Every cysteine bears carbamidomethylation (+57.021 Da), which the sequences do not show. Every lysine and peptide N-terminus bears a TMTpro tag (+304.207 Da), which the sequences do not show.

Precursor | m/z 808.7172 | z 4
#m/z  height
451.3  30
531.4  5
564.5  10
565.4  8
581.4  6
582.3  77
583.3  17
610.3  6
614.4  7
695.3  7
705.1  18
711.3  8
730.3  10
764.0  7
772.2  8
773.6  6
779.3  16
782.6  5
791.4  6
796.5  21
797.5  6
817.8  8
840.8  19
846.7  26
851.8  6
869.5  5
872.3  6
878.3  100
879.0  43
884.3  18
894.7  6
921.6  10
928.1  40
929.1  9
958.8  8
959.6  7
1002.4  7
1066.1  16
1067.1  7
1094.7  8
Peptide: EQIVTIGNKPVETIGFDSIMK
Conf.: 99%
Formula: C127[13C]21H246N28[15N]6O42S
Explained intensity: 31%
Backbone bonds with an ion: 8 of 20
From protein: Tubulin-specific chaperone E (TBCE, Q15813)
Taxon: Homo sapiens
Annotation: y1 (451.3), y2-H2O (564.5), y2 (582.3), y2 isotope (583.3), y3 (695.3), y11++ (772.2), y4 (782.6), b9++ (796.5), b11++ (894.7), b14++ (1066.1)

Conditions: Source organism: Homo sapiens. Sample conditions: material: retina (macular punch inferior to fovea); mixed in multiplex: post-mortem interval 12 h and 18 h, 7 donors; fraction: high pH fraction 31% acetonitrile. The protease used was trypsin. For these measurements the instrument was Orbitrap Eclipse and fragmentation was done by CID. MS2 resolution: low (0.5 m/z tolerance).